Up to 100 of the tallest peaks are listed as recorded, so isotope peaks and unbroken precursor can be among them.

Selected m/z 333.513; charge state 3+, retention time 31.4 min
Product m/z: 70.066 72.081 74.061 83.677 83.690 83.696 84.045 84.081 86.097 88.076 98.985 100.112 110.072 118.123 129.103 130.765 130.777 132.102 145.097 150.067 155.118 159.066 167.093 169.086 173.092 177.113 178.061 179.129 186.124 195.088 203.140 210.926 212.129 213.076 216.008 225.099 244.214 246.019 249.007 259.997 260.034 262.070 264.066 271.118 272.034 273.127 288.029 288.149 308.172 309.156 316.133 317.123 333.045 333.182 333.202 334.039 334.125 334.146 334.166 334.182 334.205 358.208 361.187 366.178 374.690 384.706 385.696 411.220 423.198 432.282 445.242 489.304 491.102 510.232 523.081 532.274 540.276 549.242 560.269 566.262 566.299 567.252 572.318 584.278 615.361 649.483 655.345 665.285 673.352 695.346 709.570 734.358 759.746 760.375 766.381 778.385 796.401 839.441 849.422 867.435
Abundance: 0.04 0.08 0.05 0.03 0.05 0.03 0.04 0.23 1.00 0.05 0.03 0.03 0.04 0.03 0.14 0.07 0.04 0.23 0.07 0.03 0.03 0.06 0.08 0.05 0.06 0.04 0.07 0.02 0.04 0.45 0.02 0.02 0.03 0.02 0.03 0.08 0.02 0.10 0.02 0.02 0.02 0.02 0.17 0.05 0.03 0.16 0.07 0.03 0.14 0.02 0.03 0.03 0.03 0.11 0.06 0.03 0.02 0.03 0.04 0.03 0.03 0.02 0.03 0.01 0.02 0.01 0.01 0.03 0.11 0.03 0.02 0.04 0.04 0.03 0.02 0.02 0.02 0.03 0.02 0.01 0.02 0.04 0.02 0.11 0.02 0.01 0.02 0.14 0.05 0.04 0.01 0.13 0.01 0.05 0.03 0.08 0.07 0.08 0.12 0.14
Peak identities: 132.10 y1 | 203.14 y2 | 432.28 y4 | 489.30 y5 | 195.09 b2 | 308.17 b3 | 423.20 b4 | 510.23 b5 | 567.25 b6 | 695.35 b7 | 796.40 b8 | 867.44 b9 | 673.35 y7-H2O | 549.24 b6-H2O | 778.39 b8-H2O | 849.42 b9-H2O | 167.09 a2 | 839.44 a9 | 145.10 int TA-CO | 173.09 int TA | 186.12 int GK | 358.21 int GKTA | 366.18 int HID | 74.06 Imm-T | 84.08 Imm-K-NH3 | 86.10 Imm-L/I | 110.07 Imm-H
Candidates, best first:
1. GHIDSGKTAL (99%)
Modifications: none; Chemical formula: C42H71N13O15; Explained intensity: 51%; Cleavages seen: 8 of 9; Protein: Selenocysteine-specific elongation factor (EEFSEC, P57772); Residues: 14-23; Species: Homo sapiens; Precursor neutral mass: 997.517 Da; Order taken from the database: G1-H2

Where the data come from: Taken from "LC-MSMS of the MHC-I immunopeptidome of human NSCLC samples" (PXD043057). The sample under study is from Homo sapiens. Recorded for this sample: material: lung tumor tissue; clinical group: non-small cell lung carcinoma; extract: MHC class I immunoprecipitation (W6/32), eluted peptides. Proteolytic digestion was not part of the sample preparation. MS/MS acquired on orbitrap.